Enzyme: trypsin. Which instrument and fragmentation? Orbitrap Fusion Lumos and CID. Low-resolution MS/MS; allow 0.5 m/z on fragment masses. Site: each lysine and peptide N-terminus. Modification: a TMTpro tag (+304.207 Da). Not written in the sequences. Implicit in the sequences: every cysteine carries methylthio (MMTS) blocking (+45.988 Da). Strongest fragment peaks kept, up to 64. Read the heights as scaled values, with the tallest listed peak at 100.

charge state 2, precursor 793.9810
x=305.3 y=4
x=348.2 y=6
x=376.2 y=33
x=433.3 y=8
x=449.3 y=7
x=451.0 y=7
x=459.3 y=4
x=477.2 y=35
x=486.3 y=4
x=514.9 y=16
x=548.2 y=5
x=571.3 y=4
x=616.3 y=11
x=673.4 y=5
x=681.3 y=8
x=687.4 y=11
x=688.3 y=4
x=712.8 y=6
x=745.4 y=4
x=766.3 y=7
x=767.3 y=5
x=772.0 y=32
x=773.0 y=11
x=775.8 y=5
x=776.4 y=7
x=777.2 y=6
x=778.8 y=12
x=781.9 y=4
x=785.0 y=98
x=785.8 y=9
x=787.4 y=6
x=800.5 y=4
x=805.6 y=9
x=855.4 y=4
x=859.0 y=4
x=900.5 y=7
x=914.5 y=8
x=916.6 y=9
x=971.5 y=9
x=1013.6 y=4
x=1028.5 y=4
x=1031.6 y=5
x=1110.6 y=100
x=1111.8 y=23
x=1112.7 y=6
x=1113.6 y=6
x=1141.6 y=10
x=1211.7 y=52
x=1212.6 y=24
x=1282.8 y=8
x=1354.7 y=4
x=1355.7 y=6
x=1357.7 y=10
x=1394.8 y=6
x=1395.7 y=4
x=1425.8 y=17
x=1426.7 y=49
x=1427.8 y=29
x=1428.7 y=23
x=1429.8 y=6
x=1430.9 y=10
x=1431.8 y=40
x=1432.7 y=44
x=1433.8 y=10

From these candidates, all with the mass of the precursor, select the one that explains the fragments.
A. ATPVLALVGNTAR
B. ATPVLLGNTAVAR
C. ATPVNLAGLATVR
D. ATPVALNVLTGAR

C, namely ATPVNLAGLATVR. Matched b and y ions per candidate: 7 for A, 8 for B, 15 for C and 9 for D.

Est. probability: 99%
Fragment annotation: 616.3 (y6), 687.4 (y7), 800.5 (y8), 914.5 (y9), 1013.6 (y10), 1110.6 (y11), 1211.7 (y12), 376.2 (b1), 477.2 (b2), 673.4 (b4), 787.4 (b5), 900.5 (b6), 971.5 (b7), 1028.5 (b8), 1141.6 (b9), 459.3 (b2-H2O), 1394.8 (b12-H2O), 348.2 (a1), 449.3 (a2), 785.0 (parent-H2O^2), 688.3 (y7 iso1), 1111.8 (y11 iso1)